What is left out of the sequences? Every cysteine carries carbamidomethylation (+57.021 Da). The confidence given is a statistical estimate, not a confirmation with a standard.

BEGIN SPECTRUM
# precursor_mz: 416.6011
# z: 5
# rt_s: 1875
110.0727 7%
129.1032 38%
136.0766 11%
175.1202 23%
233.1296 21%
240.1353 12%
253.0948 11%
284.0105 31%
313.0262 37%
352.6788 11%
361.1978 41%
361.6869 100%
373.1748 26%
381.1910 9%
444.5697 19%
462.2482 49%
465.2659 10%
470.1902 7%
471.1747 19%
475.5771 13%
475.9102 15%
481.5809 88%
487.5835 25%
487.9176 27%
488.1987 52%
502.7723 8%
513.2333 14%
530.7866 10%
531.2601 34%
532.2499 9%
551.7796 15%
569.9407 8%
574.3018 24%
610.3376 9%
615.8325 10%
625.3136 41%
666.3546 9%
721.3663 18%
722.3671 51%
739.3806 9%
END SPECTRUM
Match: KEDDMETKKDHPYTWR, very strong, 99%
Formula: C90H135N25O30S
Monoisotopic mass: 2077.9527 Da
Precursor error: +7.9 ppm
Backbone bonds with an ion: 11 of 15
Observed mass: 2077.969 Da
Peak assignments:
110.0727  H immonium
136.0766  Y immonium
175.1202  y1
240.1353  b2-H2O
253.0948  internal DH
352.6788  y5-H2O^2+
361.1978  y2
361.6869  y5^2+
373.1748  b3
381.1910  internal KDH
444.5697  y10^3+
462.2482  y3
470.1902  b4-H2O
471.1747  b4-NH3
487.5835  y11^3+
487.9176  y11^3+ isotope
488.1987  b4
531.2601  y12^3+
551.7796  y8^2+
615.8325  y9^2+
625.3136  y4
666.3546  y10^2+
722.3671  y5

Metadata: Derived from Homo sapiens. Cleaved with trypsin. The peptide ions were fragmented by HCD.